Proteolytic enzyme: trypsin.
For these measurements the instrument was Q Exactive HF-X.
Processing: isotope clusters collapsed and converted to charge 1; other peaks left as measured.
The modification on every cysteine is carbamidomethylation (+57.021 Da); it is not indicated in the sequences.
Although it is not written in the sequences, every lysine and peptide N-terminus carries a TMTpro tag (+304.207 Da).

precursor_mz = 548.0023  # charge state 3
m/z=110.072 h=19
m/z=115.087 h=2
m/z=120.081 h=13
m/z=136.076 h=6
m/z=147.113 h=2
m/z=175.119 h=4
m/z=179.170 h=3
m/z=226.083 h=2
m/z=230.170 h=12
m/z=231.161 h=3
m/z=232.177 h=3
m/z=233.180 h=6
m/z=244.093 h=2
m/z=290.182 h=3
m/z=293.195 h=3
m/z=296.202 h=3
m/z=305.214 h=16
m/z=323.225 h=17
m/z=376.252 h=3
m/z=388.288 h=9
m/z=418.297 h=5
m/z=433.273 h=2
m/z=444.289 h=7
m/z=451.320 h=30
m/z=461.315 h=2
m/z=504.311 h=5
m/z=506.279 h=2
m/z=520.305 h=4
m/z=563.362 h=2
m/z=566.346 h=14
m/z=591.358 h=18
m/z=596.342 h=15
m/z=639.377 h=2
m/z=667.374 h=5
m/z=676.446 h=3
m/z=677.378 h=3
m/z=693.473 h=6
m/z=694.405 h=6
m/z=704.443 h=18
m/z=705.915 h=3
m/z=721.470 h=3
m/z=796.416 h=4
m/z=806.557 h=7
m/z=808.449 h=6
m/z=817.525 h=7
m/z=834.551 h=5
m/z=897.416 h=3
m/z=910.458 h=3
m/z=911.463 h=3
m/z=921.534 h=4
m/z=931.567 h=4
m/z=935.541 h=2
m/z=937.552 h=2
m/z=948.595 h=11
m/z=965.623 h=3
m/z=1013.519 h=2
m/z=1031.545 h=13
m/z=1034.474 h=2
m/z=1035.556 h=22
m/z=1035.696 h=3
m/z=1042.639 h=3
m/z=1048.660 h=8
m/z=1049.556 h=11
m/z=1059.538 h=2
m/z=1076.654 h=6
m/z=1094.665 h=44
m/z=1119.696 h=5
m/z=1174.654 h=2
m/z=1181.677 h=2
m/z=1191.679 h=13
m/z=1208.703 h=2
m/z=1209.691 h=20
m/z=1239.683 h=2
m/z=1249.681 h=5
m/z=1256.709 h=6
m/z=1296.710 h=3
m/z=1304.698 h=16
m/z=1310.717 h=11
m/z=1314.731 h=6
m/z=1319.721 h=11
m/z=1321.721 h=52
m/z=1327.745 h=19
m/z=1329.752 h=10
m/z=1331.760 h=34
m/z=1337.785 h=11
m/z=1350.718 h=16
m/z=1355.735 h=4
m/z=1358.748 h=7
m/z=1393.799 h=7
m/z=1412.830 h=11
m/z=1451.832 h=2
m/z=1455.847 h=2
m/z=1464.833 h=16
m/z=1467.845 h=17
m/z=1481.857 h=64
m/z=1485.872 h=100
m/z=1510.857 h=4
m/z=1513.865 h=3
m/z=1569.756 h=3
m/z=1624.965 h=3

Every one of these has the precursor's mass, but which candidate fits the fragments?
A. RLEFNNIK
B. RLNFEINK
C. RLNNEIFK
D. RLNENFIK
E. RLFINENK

Select E (RLFINENK). Counting the matched b and y ions gives 7 for A, 7 for B, 7 for C, 7 for D and 12 for E.

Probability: 95%
Matched peaks:
451.320 y_1
694.405 y_3
808.449 y_4
921.534 y_5
1181.677 y_7
461.315 b_1
231.161 b_1++
721.470 b_3
834.551 b_4
948.595 b_5
1191.679 b_7
596.342 b_7++
677.378 y_3-NH3
704.443 b_3-NH3
817.525 b_4-NH3
931.567 b_5-NH3
1174.654 b_7-NH3
693.473 a_3
806.557 a_4
120.081 imm F
305.214 intact tag